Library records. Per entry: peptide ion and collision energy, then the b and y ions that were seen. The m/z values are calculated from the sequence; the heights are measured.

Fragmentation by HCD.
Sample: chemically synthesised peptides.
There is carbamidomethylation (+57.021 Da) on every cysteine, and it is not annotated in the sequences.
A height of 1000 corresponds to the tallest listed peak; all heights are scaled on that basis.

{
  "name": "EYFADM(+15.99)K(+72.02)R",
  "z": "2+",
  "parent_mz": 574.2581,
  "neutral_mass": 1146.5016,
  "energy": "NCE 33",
  "ions": [[1018.4662, 26, "y7"], [855.4029, 594, "y6"], [708.3345, 1000, "y5"], [637.2974, 745, "y4"], [522.2704, 318, "y3"], [440.1816, 19, "b3"], [428.2051, 156, "y6++"], [375.2350, 144, "y2"], [354.6709, 52, "y5++"], [319.1523, 17, "y4++"], [293.1132, 277, "b2"], [175.1190, 337, "y1"]]
}

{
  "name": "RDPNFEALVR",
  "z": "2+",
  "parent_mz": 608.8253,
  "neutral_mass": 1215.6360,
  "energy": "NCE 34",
  "ions": [[1060.5422, 51, "y9"], [1042.5316, 52, "b9"], [945.5153, 78, "y8"], [943.4632, 32, "b8"], [759.3420, 79, "b6"], [587.3511, 34, "y5"], [458.3085, 54, "y4"], [387.2714, 360, "y3"], [294.1792, 25, "y5++"], [274.1874, 358, "y2"], [272.1353, 44, "b2"], [175.1190, 1000, "y1"]]
}

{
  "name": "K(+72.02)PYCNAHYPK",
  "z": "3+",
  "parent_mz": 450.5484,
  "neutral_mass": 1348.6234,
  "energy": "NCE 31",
  "ions": [[806.3502, 21, "b6"], [729.3679, 93, "y6"], [615.3250, 115, "y5"], [575.2609, 19, "y9++"], [544.2878, 179, "y4"], [526.7346, 9, "y8++"], [461.2395, 109, "b3"], [407.2289, 346, "y3"], [365.1876, 150, "y6++"], [308.1661, 107, "y5++"], [298.1761, 225, "b2"], [272.6476, 110, "y4++"], [244.1656, 1000, "y2"], [147.1128, 379, "y1"]]
}

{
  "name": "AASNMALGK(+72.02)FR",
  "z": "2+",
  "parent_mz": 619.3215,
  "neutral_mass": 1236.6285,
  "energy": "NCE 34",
  "ions": [[1166.5986, 15, "y10"], [1095.5615, 196, "y9"], [1008.5295, 166, "y8"], [916.4557, 4, "b9"], [894.4866, 391, "y7"], [763.4461, 1000, "y6"], [692.4090, 821, "y5"], [659.3181, 9, "b7"], [579.3250, 798, "y4"], [546.2341, 26, "b6"], [522.3035, 74, "y3"], [475.1969, 89, "b5"], [447.7469, 7, "y7++"], [346.7081, 8, "y5++"], [344.1565, 52, "b4"], [322.1874, 113, "y2"], [230.1135, 45, "b3"], [175.1190, 138, "y1"], [143.0815, 159, "b2"]]
}

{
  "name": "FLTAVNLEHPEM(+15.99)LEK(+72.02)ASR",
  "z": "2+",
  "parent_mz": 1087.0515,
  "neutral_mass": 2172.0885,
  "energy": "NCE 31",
  "ions": [[1641.7900, 169, "y13"], [1640.7988, 40, "b14"], [1527.7472, 78, "y12"], [1414.6631, 115, "y11"], [1398.6722, 75, "b12"], [1285.6205, 495, "y10"], [1148.5616, 1000, "y9"], [1051.5088, 110, "y8"], [1025.5415, 997, "b9"], [1013.5173, 26, "y17++"], [956.9753, 479, "y16++"], [956.4797, 52, "b16++"], [922.4662, 92, "y7"], [906.4515, 332, "y15++"], [888.4825, 505, "b8"], [870.9329, 43, "y14++"], [821.3987, 655, "y13++"], [775.4308, 68, "y6"], [764.3772, 182, "y12++"], [646.3559, 157, "b6"], [533.3042, 261, "y4"], [532.3130, 304, "b5"], [433.2445, 178, "b4"], [362.2074, 307, "b3"], [333.1881, 83, "y3"], [262.1510, 417, "y2"], [261.1598, 408, "b2"], [175.1190, 701, "y1"]]
}

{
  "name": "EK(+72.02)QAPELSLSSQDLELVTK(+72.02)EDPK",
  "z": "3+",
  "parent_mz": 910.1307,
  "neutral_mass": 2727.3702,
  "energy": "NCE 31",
  "ions": [[1660.8276, 34, "y14"], [1485.7068, 23, "b13"], [1370.6798, 18, "b12"], [1358.7050, 83, "y11"], [1243.6780, 92, "y10"], [1155.5892, 40, "b10"], [1130.5940, 298, "y9"], [1068.5571, 41, "b9"], [1052.0388, 41, "y18++"], [1001.5513, 295, "y8"], [955.4731, 132, "b8"], [888.4673, 542, "y7"], [868.4411, 281, "b7"], [830.9174, 39, "y14++"], [799.8990, 29, "b14++"], [789.3989, 563, "y6"], [787.4014, 24, "y13++"], [755.3570, 112, "b6"], [743.3570, 26, "b13++"], [688.3512, 220, "y5"], [626.3144, 30, "b5"], [534.7822, 20, "b9++"], [529.2617, 204, "b4"], [488.2351, 150, "y4"], [478.2402, 30, "b8++"], [458.2245, 72, "b3"], [434.7242, 52, "b7++"], [378.1821, 12, "b6++"], [359.1925, 78, "y3"], [330.1660, 264, "b2"], [244.1656, 1000, "y2"], [147.1128, 184, "y1"]]
}

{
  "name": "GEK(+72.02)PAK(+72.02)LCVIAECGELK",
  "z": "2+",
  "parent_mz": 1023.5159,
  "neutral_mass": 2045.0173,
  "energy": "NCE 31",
  "ions": [[1600.7710, 45, "b13"], [1491.7545, 10, "y12"], [1440.7402, 4, "b12"], [1311.6978, 15, "b11"], [1291.6384, 12, "y11"], [1028.5081, 13, "b8"], [868.4775, 117, "b7"], [806.3713, 18, "y7"], [755.3934, 206, "b6"], [746.3809, 3, "y12++"], [735.3342, 35, "y6"], [656.3525, 8, "b11++"], [646.3229, 64, "y11++"], [606.2916, 18, "y5"], [589.7808, 10, "y10++"], [555.2773, 216, "b5"], [514.7577, 69, "b8++"], [484.2402, 76, "b4"], [446.2609, 178, "y4"], [389.2395, 32, "y3"], [387.1874, 1000, "b3"], [260.1969, 193, "y2"], [187.0713, 122, "b2"], [147.1128, 173, "y1"]]
}

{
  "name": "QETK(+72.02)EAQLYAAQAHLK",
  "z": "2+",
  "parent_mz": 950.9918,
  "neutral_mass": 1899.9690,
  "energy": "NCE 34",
  "ions": [[1643.8751, 109, "y14"], [1542.8275, 192, "y13"], [1342.7114, 481, "y12"], [1213.6688, 812, "y11"], [1142.6317, 392, "y10"], [1014.5731, 667, "y9"], [901.4890, 1000, "y8"], [759.3519, 129, "b6"], [738.4257, 789, "y7"], [688.3148, 134, "b5"], [667.3886, 670, "y6"], [596.3515, 282, "y5"], [468.2929, 557, "y4"], [397.2558, 800, "y3"], [359.1561, 350, "b3"], [260.1969, 164, "y2"], [258.1085, 297, "b2"], [147.1128, 180, "y1"]]
}

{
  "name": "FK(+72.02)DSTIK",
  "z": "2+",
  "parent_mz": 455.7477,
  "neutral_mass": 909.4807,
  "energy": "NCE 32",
  "ions": [[763.4196, 643, "y6"], [651.2985, 23, "b5"], [563.3035, 1000, "y5"], [550.2507, 28, "b4"], [463.2187, 238, "b3"], [448.2766, 263, "y4"], [382.2134, 157, "y6++"], [361.2445, 111, "y3"], [348.1918, 310, "b2"], [275.6290, 4, "b4++"], [260.1969, 133, "y2"], [147.1128, 698, "y1"]]
}

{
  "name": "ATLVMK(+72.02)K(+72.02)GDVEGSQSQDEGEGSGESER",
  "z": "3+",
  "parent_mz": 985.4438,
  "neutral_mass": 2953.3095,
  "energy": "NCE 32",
  "ions": [[1581.6260, 68, "y15"], [1494.5939, 25, "y14"], [1460.7301, 25, "b13"], [1391.6196, 19, "y25++"], [1366.5353, 691, "y13"], [1279.5033, 117, "y12"], [1187.6340, 154, "b10"], [1151.4447, 384, "y11"], [1117.5101, 34, "b20++"], [1088.5657, 77, "b9"], [1036.4177, 502, "y10"], [973.5387, 115, "b8"], [916.5172, 158, "b7"], [907.3752, 750, "y9"], [850.3537, 90, "y8"], [838.4140, 21, "b15++"], [721.3111, 1000, "y7"], [716.4011, 205, "b6"], [664.2897, 96, "y6"], [658.8420, 68, "b11++"], [577.2576, 394, "y5"], [520.2361, 9, "y4"], [516.2850, 88, "b5"], [391.1936, 290, "y3"], [385.2445, 219, "b4"], [304.1616, 93, "y2"], [286.1761, 369, "b3"], [175.1190, 332, "y1"], [173.0921, 130, "b2"]]
}

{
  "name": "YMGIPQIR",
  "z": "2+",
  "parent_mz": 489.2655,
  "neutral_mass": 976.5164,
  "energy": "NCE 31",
  "ions": [[814.4604, 183, "y7"], [683.4199, 989, "y6"], [626.3984, 56, "y5"], [513.3143, 1000, "y4"], [465.2166, 7, "b4"], [416.2616, 42, "y3"], [407.7338, 9, "y7++"], [352.1326, 457, "b3"], [342.2136, 11, "y6++"], [313.7029, 2, "y5++"], [295.1111, 252, "b2"], [288.2030, 39, "y2"], [257.1608, 66, "y4++"], [175.1190, 286, "y1"]]
}

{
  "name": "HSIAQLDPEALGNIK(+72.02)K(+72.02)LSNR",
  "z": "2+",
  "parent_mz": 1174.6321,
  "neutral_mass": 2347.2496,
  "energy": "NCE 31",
  "ions": [[1940.0447, 1, "y16"], [1811.9862, 3, "y15"], [1698.9021, 10, "y14"], [1659.8701, 1, "b15"], [1583.8751, 22, "y13"], [1486.8224, 1, "y12"], [1459.7540, 4, "b14"], [1357.7798, 8, "y11"], [1286.7427, 1, "y10"], [1232.6270, 2, "b12"], [1175.6055, 1000, "b11"], [1173.6586, 19, "y9"], [1116.6372, 1, "y8"], [1106.1027, 2, "y19++"], [1062.5865, 1, "y18++"], [1030.5548, 18, "b18++"], [991.4843, 7, "b9"], [889.5101, 11, "y6"], [862.4418, 27, "b8"], [765.3890, 80, "b7"], [689.3940, 6, "y5"], [650.3621, 12, "b6"], [537.2780, 15, "b5"], [489.2780, 11, "y4"], [409.2194, 10, "b4"], [376.1939, 14, "y3"], [338.1823, 14, "b3"], [289.1619, 3, "y2"], [225.0982, 25, "b2"], [175.1190, 33, "y1"]]
}

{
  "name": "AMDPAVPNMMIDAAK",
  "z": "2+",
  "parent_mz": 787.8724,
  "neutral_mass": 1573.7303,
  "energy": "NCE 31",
  "ions": [[1372.6599, 25, "y13"], [1257.6329, 160, "y12"], [1171.5309, 8, "b11"], [1160.5802, 32, "y11"], [1089.5431, 76, "y10"], [990.4747, 1000, "y9"], [893.4219, 31, "y8"], [779.3790, 156, "y7"], [752.3538, 8, "y14++"], [648.3385, 70, "y6"], [629.3201, 71, "y12++"], [585.2701, 241, "b6"], [545.2752, 90, "y10++"], [517.2980, 85, "y5"], [495.7410, 33, "y9++"], [486.2017, 104, "b5"], [415.1646, 33, "b4"], [404.2140, 113, "y4"], [318.1118, 137, "b3"], [289.1870, 34, "y3"], [218.1499, 62, "y2"], [203.0849, 88, "b2"], [147.1128, 129, "y1"]]
}

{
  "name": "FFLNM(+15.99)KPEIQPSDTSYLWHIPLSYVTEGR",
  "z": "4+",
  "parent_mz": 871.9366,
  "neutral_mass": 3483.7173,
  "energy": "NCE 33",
  "ions": [[1570.8376, 46, "y13"], [1457.7535, 105, "y12"], [1344.6688, 68, "y23++"], [1271.6743, 197, "y11"], [1264.6394, 32, "b10"], [1231.6212, 34, "y21++"], [1134.6154, 161, "y10"], [1111.0498, 191, "y19++"], [1062.5234, 28, "y18++"], [1021.5313, 1000, "y9"], [961.4940, 35, "y16++"], [867.4541, 27, "y14++"], [811.3945, 52, "y7"], [724.3624, 20, "y6"], [669.3065, 20, "b5"], [561.2991, 47, "y5"], [512.2521, 25, "b8++"], [511.2693, 22, "y9++"], [462.2307, 42, "y4"], [408.2282, 25, "b3"], [361.1830, 23, "y3"], [295.1441, 228, "b2"], [232.1404, 59, "y2"], [181.0951, 23, "y3++"], [175.1190, 109, "y1"]]
}